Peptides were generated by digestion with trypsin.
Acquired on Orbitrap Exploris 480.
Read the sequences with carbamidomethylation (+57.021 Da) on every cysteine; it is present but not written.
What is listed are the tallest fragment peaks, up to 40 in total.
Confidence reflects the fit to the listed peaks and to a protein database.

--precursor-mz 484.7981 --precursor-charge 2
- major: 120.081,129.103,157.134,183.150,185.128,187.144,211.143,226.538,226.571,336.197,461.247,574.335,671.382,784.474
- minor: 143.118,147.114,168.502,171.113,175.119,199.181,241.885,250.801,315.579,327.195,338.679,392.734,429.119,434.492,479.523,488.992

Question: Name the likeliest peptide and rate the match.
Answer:
1. AILPITQGR (prob. 0.99)

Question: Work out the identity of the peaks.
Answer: 671.382 y6; 185.128 b2; 157.134 a2; 336.197 y6++; 461.247 y4; 183.150 internal-LP-CO; 784.474 y7; 574.335 y5; 211.143 internal-LP; 175.119 y1; 392.734 y7++; 327.195 y6-H2O++

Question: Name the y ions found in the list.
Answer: y1, y4, y5, y6 and y7.

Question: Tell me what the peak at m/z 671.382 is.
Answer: The signal at m/z 671.382 is annotated y6: the last 6 residues (PITQGR), charge 1+.

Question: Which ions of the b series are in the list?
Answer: b2.